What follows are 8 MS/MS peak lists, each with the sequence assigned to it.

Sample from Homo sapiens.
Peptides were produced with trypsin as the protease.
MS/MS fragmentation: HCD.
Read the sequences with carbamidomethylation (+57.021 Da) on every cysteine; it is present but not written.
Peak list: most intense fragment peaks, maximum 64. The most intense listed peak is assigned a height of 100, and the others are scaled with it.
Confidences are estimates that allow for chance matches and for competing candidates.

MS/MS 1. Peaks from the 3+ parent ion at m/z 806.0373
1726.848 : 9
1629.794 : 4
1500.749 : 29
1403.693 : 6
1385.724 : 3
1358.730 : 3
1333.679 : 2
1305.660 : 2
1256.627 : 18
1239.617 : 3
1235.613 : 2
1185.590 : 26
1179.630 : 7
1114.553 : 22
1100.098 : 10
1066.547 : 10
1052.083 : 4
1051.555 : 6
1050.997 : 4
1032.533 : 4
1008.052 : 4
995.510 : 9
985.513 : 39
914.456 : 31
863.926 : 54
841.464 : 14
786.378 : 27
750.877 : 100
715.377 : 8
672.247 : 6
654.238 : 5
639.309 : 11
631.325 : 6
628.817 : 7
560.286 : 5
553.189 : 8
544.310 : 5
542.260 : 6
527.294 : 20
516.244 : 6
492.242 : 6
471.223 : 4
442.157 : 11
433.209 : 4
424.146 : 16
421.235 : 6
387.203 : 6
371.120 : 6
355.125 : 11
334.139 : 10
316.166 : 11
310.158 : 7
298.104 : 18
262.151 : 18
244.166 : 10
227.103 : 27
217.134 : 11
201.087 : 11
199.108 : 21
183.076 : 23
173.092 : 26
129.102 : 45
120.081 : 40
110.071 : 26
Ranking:
1. EADGSETPEPFAAEAKFFTESR (confidence 0.99)
Modified residues: none
Error: +1.4 ppm
Fragment matches:
* 750.88 = y13²⁺
* 863.93 = y15²⁺
* 120.08 = immonium F
* 985.51 = y8
* 1500.75 = y13
* 227.10 = internal-PE
* 786.38 = y6
* 173.09 = a2
* 1185.59 = y10
* 183.08 = b2-H2O
* 1114.55 = y9
* 199.11 = internal-TP
* 1256.63 = y11
* 262.15 = y2
* 298.10 = b3-H2O
* 316.17 = internal-PFA
* 201.09 = b2
* 442.16 = b5-H2O
* 639.31 = y5
* 355.13 = b4-H2O
* 1726.85 = y15
* 628.82 = y11²⁺
* 516.24 = internal-PFAAE
* 492.24 = y4
* 672.25 = b7-H2O
* 387.20 = internal-PFAA
* 1403.69 = y12
* 542.26 = internal-PEPFA
* 471.22 = internal-PEPF
* 1051.00 = y19²⁺
* 1629.79 = y14

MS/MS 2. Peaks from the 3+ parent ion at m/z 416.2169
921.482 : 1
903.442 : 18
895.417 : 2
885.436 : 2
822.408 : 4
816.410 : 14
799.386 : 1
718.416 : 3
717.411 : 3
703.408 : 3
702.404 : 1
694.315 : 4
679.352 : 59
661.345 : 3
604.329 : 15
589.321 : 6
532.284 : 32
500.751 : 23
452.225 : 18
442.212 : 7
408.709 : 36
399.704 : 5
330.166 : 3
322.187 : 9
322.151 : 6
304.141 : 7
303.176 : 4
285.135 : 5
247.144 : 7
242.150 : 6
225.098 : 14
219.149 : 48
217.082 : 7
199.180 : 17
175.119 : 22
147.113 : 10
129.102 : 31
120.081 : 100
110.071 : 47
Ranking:
1. VFPSHFTQQR (confidence 0.99)
Modified residues: none
Error: +2.7 ppm
Fragment matches:
* 120.08 = immonium F
* 679.35 = y5
* 219.15 = a2
* 110.07 = immonium H
* 408.71 = b7²⁺
* 532.28 = y4
* 500.75 = y8²⁺
* 175.12 = y1
* 452.23 = y7²⁺
* 903.44 = y7
* 225.10 = internal-SH
* 816.41 = b7
* 247.14 = b2
* 304.14 = internal-PSH-H2O
* 322.15 = internal-PSH
* 285.14 = internal-HF
* 399.70 = b7-H2O²⁺
* 303.18 = y2
* 661.35 = y5-H2O
* 885.44 = y7-H2O
* 799.39 = y6-NH3

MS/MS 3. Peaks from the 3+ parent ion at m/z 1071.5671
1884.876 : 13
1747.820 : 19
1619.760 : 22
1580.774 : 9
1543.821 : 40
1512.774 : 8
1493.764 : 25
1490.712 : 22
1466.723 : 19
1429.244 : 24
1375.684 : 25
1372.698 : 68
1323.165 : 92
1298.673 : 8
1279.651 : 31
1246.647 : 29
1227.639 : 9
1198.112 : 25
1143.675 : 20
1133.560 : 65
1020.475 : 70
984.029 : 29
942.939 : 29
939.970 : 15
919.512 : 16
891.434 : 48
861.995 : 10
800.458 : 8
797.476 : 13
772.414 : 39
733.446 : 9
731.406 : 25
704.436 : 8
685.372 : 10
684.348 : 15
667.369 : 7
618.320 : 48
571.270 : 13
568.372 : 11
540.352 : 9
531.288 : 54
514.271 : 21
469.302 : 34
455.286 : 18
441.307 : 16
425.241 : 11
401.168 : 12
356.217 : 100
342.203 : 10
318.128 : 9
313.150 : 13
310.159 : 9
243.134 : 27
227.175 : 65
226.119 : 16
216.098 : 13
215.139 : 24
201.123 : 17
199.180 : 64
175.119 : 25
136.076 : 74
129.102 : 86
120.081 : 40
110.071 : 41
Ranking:
1. LLEIVSYKIIGVHQEDELLECLSPATSR (confidence 0.99)
Modified residues: only the fixed ones
Error: -0.1 ppm
Fragment matches:
* 356.22 = b3
* 1323.17 = y23²⁺
* 136.08 = immonium Y
* 1020.48 = y9
* 1372.70 = y24²⁺
* 227.18 = b2
* 1133.56 = y10
* 199.18 = a2
* 531.29 = y5
* 618.32 = y6
* 891.43 = y8
* 110.07 = immonium H
* 469.30 = b4
* 1279.65 = y22²⁺
* 942.94 = y16²⁺
* 984.03 = b17²⁺
* 1246.65 = y11
* 243.13 = internal-LE
* 1198.11 = y21²⁺
* 175.12 = y1
* 1375.68 = y12
* 1493.76 = y26²⁺
* 731.41 = y7
* 1429.24 = y25²⁺
* 215.14 = internal-LE-CO
* 1619.76 = y14
* 1490.71 = y13
* 1747.82 = y15
* 455.29 = internal-LEIV
* 201.12 = internal-LS
* 441.31 = a4
* 919.51 = b16²⁺
* 797.48 = b14²⁺
* 1884.88 = y16
* 568.37 = b5
* 342.20 = internal-EIV
* 862.00 = b15²⁺
* 733.45 = b13²⁺
* 800.46 = b7-H2O

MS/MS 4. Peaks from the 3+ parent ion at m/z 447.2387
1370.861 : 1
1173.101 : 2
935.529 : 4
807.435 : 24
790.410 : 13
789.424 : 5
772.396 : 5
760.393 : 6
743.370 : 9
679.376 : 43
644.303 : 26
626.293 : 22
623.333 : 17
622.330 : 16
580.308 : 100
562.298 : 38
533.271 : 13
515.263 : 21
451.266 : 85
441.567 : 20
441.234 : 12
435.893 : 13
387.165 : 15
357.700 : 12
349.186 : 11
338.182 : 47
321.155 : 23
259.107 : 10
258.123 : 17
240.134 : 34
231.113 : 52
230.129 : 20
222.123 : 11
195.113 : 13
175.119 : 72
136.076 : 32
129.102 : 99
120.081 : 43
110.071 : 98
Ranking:
1. QFEKQVELYR (confidence 0.99)
Modified residues: none
Error: +0.8 ppm
Fragment matches:
* 580.31 = y4
* 451.27 = y3
* 175.12 = y1
* 338.18 = y2
* 120.08 = immonium F
* 679.38 = y5
* 562.30 = y4-H2O
* 136.08 = immonium Y
* 644.30 = b5-NH3
* 807.44 = y6
* 321.16 = y2-NH3
* 515.26 = b4-H2O
* 441.57 = precursor-NH3³⁺
* 258.12 = b2-H2O
* 387.17 = b3-H2O
* 790.41 = y6-NH3
* 533.27 = b4
* 441.23 = precursor-H2O³⁺
* 259.11 = b2-NH3
* 743.37 = b6-NH3
* 760.39 = b6
* 789.42 = y6-H2O
* 935.53 = y7

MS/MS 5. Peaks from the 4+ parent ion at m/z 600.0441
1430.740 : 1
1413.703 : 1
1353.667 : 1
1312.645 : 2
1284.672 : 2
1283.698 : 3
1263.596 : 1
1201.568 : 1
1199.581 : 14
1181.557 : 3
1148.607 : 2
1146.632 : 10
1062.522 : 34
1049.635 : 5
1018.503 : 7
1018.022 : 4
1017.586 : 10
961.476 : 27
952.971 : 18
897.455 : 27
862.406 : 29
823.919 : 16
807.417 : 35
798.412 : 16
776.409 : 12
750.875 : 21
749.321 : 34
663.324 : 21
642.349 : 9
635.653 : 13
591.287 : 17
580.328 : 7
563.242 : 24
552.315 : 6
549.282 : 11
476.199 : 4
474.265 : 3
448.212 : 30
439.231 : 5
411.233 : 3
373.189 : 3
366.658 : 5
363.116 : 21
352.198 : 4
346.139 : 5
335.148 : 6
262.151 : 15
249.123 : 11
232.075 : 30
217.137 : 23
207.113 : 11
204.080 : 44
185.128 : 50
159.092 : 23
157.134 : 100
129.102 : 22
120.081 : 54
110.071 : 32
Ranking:
1. CAMLQFSEFHEKLLNTLCR (confidence 0.99)
Modified residues: only the fixed ones
Error: +1.4 ppm
Fragment matches:
* 120.08 = immonium F
* 204.08 = a2
* 110.07 = immonium H
* 232.08 = b2
* 961.48 = y15²⁺
* 897.46 = y14²⁺
* 363.12 = b3
* 663.32 = y5
* 952.97 = y15-NH3²⁺
* 823.92 = y13²⁺
* 776.41 = y6
* 549.28 = y4
* 1017.59 = y8
* 1146.63 = y9
* 642.35 = y10²⁺
* 335.15 = y2
* 1018.02 = y16²⁺
* 476.20 = b4
* 1283.70 = y10
* 373.19 = internal-MLQ

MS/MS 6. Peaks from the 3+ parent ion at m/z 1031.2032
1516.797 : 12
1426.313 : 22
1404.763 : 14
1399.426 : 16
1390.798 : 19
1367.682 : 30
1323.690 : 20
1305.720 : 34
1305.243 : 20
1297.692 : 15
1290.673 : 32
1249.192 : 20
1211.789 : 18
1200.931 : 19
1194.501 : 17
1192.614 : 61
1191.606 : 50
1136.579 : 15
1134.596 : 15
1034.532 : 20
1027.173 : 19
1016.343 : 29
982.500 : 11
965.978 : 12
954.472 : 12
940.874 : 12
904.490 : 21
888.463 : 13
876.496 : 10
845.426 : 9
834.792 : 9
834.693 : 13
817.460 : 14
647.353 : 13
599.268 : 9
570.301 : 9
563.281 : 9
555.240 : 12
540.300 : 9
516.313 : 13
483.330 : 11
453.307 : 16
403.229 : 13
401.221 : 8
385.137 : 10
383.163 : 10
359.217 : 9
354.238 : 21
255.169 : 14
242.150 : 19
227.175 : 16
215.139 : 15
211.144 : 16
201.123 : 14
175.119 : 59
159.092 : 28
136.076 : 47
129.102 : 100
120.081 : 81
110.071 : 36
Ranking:
1. FNSEILCAALWGVNLLVGTESGLMLLDR (confidence 0.90)
Modified residues: only the fixed ones
Error: -0.1 ppm
Fragment matches:
* 120.08 = immonium F
* 1192.61 = y11 13C
* 175.12 = y1
* 1191.61 = y11
* 1290.67 = y12
* 159.09 = immonium W
* 904.49 = y8
* 817.46 = y7
* 403.23 = y3
* 647.35 = y5
* 516.31 = y4

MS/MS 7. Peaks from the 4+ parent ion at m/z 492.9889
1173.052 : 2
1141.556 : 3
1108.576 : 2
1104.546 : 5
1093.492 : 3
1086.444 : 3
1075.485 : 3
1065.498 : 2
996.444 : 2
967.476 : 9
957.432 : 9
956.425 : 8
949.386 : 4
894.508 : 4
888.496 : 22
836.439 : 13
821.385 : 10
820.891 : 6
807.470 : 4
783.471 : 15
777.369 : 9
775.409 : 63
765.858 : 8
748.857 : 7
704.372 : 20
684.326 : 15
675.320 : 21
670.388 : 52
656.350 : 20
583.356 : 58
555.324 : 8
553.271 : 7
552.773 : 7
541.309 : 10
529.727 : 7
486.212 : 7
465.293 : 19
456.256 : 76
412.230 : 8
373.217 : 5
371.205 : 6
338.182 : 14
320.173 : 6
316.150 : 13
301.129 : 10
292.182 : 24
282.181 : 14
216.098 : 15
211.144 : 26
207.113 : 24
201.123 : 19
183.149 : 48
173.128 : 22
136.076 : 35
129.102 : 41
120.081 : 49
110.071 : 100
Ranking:
1. NTLSGFSSAHMGSHVPSPR (confidence 0.99)
Modified residues: none
Error: -0.4 ppm
Fragment matches:
* 110.07 = immonium H
* 456.26 = y4
* 120.08 = immonium F
* 675.32 = y13²⁺
* 216.10 = b2
* 338.18 = y6-NH3²⁺
* 836.44 = y8
* 777.37 = y15²⁺
* 967.48 = y9
* 555.32 = y5
* 553.27 = y10²⁺ 13C
* 748.86 = y14²⁺
* 552.77 = y10²⁺
* 820.89 = y16²⁺
* 1104.55 = y10

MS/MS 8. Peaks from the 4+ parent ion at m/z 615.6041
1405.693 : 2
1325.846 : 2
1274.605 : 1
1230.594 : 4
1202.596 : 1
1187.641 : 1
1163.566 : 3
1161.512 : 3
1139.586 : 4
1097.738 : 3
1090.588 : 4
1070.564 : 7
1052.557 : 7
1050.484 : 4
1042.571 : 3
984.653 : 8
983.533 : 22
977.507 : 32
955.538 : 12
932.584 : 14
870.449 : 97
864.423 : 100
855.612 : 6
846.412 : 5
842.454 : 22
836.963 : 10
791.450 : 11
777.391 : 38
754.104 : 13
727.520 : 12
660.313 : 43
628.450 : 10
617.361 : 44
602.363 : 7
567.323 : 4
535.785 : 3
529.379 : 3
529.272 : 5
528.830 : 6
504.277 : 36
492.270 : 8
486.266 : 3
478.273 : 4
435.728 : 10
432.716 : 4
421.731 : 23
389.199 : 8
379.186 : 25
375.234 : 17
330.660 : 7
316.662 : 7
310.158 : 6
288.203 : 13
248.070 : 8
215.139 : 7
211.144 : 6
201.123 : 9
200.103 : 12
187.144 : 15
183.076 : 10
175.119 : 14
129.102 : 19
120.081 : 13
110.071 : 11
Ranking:
1. AQDGSHPLSLQDLIEKVVILRK (confidence 0.90)
Modified residues: none
Error: -1.4 ppm
Fragment matches:
* 129.10 = y1-H2O
* 932.58 = y16²⁺
* 754.10 = y20³⁺
* 200.10 = b2
* 727.52 = y6
* 110.07 = immonium H
* 628.45 = y5
* 183.08 = b2-NH3
* 984.65 = y8
* 855.61 = y7
* 529.38 = y4
* 1097.74 = y9
* 1325.85 = y11